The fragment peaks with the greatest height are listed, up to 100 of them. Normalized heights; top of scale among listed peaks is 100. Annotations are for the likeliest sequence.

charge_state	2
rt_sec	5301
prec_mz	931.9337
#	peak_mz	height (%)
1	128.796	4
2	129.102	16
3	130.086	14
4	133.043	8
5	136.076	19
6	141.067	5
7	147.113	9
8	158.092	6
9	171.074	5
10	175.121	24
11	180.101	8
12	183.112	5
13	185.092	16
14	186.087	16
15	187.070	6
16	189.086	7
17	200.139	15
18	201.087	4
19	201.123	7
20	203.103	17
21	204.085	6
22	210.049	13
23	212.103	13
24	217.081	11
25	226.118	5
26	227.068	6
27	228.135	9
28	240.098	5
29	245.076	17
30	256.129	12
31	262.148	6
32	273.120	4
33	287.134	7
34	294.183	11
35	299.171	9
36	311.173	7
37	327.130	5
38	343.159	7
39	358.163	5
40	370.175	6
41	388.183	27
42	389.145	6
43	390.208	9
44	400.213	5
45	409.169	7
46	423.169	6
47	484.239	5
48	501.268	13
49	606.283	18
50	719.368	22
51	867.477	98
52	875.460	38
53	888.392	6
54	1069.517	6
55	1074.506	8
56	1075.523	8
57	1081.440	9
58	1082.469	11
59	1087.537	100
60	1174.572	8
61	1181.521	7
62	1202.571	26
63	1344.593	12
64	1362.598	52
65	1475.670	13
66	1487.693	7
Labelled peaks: y1 +R (175.12); y2 +S (262.15); y3 +Q (390.21); y5 +SE (606.28); y6 +L (719.37); y8 +GV (875.46); y10 +PD (1087.54); y11 +D (1202.57); y12 +C[Carbamidomethyl] (1362.60); y13 +I (1475.67); b2 +TT (203.10); b4 +AN (388.18); b5 +I (501.27); b13 (1344.59); y1-NH3 (158.09); y10-H2O (1069.52); b2-H2O (185.09); b3-H2O (256.13); b4-H2O (370.18); b5-NH3 (484.24); int LS-H2O (183.11); int AN (186.09); int SE-CO (189.09); int NI-CO (200.14); int LS (201.12); int SE (217.08); int NI (228.14); int TAN (287.13); int ANI (299.17); Imm-C(cam) (133.04)
Sequence: TTANIC[Carbamidomethyl]DPDGVLSEQSR [99%]
Mods: carbamidomethylation on C6 | Share of listed intensity explained: 58% | From protein: TPM domain-containing protein (CELE_F15B9.10, A5Z2T9) | Species: Caenorhabditis elegans | Measured neutral mass: 1861.853 Da

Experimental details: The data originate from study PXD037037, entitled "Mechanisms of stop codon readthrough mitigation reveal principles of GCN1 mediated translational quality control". Organisms in this study: Caenorhabditis elegans and Homo sapiens. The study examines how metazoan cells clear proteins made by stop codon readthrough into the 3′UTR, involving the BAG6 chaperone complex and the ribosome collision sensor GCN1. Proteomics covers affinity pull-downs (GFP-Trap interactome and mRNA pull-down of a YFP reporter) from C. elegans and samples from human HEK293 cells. The protease used was trypsin. Fragment spectra were generated by HCD and measured on Q Exactive HF.